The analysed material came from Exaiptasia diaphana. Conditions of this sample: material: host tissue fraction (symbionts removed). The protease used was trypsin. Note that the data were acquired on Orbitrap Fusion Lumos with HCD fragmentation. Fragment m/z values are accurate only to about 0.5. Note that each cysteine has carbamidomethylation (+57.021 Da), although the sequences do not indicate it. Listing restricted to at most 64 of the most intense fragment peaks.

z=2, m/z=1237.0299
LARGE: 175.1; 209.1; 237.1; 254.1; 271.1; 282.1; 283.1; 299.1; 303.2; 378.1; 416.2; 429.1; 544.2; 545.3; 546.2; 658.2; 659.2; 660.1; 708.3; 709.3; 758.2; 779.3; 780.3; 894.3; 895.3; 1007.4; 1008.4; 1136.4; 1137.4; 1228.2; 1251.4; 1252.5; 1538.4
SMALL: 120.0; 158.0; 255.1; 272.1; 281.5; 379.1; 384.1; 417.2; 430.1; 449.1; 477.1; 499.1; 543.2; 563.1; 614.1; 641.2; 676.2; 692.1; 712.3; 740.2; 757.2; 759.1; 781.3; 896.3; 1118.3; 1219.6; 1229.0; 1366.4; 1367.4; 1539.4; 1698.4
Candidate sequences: none found
Observed mass: 2472.045 Da